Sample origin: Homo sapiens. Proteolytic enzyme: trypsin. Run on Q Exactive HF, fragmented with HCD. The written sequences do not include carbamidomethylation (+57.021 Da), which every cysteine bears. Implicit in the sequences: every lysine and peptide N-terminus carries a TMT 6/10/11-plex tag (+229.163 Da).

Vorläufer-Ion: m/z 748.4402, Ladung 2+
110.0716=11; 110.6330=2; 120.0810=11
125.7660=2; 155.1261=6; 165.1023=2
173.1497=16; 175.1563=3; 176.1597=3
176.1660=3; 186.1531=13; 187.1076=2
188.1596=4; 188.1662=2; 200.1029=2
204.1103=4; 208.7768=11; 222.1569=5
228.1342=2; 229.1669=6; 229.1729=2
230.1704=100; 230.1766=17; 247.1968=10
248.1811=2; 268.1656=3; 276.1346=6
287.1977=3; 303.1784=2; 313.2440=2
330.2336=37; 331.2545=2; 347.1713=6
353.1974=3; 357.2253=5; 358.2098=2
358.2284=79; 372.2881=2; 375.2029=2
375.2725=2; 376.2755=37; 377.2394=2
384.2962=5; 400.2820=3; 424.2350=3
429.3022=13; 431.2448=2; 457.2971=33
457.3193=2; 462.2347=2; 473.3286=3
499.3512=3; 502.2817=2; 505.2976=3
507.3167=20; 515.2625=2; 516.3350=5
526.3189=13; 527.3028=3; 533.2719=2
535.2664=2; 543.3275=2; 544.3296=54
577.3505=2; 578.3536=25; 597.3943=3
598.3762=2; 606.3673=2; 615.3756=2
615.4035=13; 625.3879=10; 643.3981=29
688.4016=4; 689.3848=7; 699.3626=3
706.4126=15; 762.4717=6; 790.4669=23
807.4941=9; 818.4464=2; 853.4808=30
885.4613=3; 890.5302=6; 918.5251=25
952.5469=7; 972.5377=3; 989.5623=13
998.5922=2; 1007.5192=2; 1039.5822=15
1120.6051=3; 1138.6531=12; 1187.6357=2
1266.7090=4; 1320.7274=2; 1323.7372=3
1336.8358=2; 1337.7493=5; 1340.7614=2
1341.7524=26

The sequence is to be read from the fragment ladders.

At charge 2+, a precursor m/z of 748.4402 gives a neutral mass of 1494.866 Da.

y series (read from the C-terminus; start 19.018, water plus a proton):
y1 376.2755: +357.2577 = K(+229.16)
y2 507.3167: +131.0412 = M
y3 578.3536: +71.0369 = A
y4 706.4126: +128.0590 = Q
y5 853.4808: +147.0682 = F
y6 952.5469: +99.0661 = V
y7 1039.5822: +87.0353 = S
y8 1138.6531: +99.0709 = V
From the end of the y ladder to the whole peptide (MH+): 357.22 = Q with the terminal +229.16

b-ion ladder, read starting at the N-terminus, from a single proton (1.007):
b1 358.2284: +357.2211 = Q with the terminal +229.16
b2 457.2971: +99.0687 = V
b3 544.3296: +87.0325 = S
b4 643.3981: +99.0685 = V
b5 790.4669: +147.0688 = F
b6 918.5251: +128.0582 = Q
b7 989.5623: +71.0372 = A
b8 1120.6051: +131.0428 = M
Last b ion to MH+ minus water: 357.26 = K(+229.16)

Record: peptide QVSVFQAMK, matched; mass 1494.863 Da, calculated.

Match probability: 99%
Peak labels: 230.1704 -> whole tag | 358.2284 -> b1 | 544.3296 -> b3 | 330.2336 -> a1 | 376.2755 -> y1 | 457.2971 -> b2 | 853.4808 -> y5 | 643.3981 -> b4 | 578.3536 -> y3 | 918.5251 -> b6 | 790.4669 -> b5 | 507.3167 -> y2 | 1039.5822 -> y7 | 706.4126 -> y4 | 989.5623 -> b7 | 615.4035 -> a4 | 429.3022 -> a2 | 526.3189 -> b3-H2O | 1138.6531 -> y8 | 120.0810 -> F immonium | 625.3879 -> b4-H2O | 689.3848 -> y4-NH3 | 952.5469 -> y6 | 347.1713 -> FQA internal | 890.5302 -> a6 | 276.1346 -> FQ internal | 762.4717 -> a5 | 516.3350 -> a3 | 688.4016 -> y4-H2O | 1120.6051 -> b8 | 972.5377 -> b7-NH3 | 527.3028 -> b3-NH3 | 375.2029 -> VFQ internal | 187.1076 -> VS internal | 200.1029 -> QA internal | 462.2347 -> SVFQ internal